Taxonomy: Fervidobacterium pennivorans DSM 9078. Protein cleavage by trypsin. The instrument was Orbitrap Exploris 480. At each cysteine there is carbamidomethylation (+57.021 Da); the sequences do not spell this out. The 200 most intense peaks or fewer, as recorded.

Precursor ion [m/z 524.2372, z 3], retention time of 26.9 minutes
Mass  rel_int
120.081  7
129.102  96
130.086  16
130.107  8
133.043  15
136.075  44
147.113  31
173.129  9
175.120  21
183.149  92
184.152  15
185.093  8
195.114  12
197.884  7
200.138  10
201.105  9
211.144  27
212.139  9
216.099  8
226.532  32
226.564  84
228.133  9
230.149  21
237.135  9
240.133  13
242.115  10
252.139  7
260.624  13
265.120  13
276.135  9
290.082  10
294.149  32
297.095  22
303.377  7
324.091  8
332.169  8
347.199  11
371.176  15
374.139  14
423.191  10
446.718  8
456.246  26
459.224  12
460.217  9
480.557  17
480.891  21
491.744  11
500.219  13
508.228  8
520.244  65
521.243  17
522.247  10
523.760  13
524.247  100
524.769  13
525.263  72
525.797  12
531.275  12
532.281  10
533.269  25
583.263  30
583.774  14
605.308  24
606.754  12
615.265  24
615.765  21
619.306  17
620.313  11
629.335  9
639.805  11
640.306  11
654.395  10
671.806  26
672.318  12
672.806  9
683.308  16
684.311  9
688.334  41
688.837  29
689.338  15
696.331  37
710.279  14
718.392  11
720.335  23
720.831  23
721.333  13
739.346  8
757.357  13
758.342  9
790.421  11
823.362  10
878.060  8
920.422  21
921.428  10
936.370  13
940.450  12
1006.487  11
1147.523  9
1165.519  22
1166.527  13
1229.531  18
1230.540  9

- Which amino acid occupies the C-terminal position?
  The residue is lysine (K).

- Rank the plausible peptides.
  {"MPICEKEYPEM[Oxidation]K": "99%"}

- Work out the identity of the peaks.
  129.10 -> y1-H2O, 130.09 -> y1-NH3, 130.11 -> y1-H2O iso1, 133.04 -> imm. C(cam), 136.08 -> imm. Y, 147.11 -> y1, 201.11 -> a2, 230.15 -> y2-CH4SO, 260.62 -> y4^2, 294.15 -> y2, 371.18 -> b6-H2O^2, 374.14 -> internal-PEM[Oxidation], 423.19 -> y3, 456.25 -> y4-CH4SO, 480.56 -> y11^3, 480.89 -> y11^3 iso1, 500.22 -> internal-PICE, 520.24 -> y4, 521.24 -> y4 iso1, 522.25 -> y4 iso2, 583.26 -> y9-CH4SO^2, 606.75 -> y9-NH3^2, 615.27 -> y9^2, 615.77 -> y9^2 iso1, 619.31 -> y5-CH4SO, 620.31 -> y5-CH4SO iso1, 639.81 -> y10-CH4SO^2, 640.31 -> y10-CH4SO^2 iso1, 671.81 -> y10^2, 683.31 -> y5, 684.31 -> y5 iso1, 688.33 -> y11-CH4SO^2, 688.84 -> y11-CH4SO^2 iso1, 689.34 -> y11-CH4SO^2 iso2, 720.34 -> y11^2, 720.83 -> y11^2 iso1, 721.33 -> y11^2 iso2, 757.36 -> internal-PICEKE, 940.45 -> y7, 1165.52 -> y9-CH4SO, 1166.53 -> y9-CH4SO iso1, 1229.53 -> y9, 1230.54 -> y9 iso1